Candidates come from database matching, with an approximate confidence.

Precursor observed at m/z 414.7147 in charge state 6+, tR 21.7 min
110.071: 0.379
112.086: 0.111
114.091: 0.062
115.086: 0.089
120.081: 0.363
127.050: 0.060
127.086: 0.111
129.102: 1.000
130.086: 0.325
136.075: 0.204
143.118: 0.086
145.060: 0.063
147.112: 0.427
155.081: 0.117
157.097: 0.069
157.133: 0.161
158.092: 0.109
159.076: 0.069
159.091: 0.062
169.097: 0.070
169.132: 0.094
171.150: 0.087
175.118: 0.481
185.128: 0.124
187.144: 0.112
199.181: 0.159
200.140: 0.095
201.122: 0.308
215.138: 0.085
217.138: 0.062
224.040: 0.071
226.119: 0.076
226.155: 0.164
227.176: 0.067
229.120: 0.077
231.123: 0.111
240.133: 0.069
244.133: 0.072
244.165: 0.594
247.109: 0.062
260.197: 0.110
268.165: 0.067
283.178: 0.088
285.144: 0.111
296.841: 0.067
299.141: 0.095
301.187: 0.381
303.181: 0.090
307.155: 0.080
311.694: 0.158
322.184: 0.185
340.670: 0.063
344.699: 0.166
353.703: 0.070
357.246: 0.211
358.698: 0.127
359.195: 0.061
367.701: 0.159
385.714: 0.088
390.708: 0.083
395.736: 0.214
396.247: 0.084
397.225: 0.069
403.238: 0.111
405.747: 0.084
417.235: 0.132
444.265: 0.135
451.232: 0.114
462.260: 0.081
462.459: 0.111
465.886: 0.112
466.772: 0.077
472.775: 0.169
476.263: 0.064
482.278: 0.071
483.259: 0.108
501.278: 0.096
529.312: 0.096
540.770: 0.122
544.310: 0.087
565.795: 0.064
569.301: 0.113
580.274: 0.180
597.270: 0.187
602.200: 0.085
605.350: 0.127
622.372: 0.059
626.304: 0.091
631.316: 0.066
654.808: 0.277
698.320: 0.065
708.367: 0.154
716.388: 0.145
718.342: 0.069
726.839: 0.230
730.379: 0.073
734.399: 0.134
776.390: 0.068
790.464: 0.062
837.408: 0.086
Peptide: VETLRPHVVGSGGNDKEKEEFR
Assignment confidence: very strong, 99%
Monoisotopic mass: 2482.2564 Da; Mass error: -4.8 ppm; Intensity explained: 28%; Bond coverage: 15 of 21; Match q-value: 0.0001; Species: Homo sapiens; Observed mass: 2482.245 Da; Stretches of unproven order: V1-E2, T3-H7, G13-N14
Fragment annotation: 175.118 = y1 | 110.071 = imm H | 120.081 = imm F | 201.122 = a2 | 654.808 = y11^2+ | 726.839 = y13^2+ | 322.184 = y2 | 580.274 = y4 | 708.367 = y5 | 417.235 = b7^2+ | 540.770 = y8^2+ | 451.232 = y3 | 465.886 = y12^3+ | 112.086 = imm R-17 | 158.092 = y1-17 | 483.259 = y7^2+ | 626.304 = y10^2+ | 837.408 = y6 | 466.772 = b8^2+ | 229.120 = b2 | 226.119 = y3^2+ | 698.320 = y12^2+

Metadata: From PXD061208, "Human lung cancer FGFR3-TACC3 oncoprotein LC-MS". Sample organism: Homo sapiens. The sample: strain: A549; material: cell lysate immunoprecipitate; genotype: FGFR3 overexpression; extract: anti-FLAG immunoprecipitation. The proteins underwent trypsin digestion. Fragmentation: HCD; instrument: Orbitrap Exploris 480.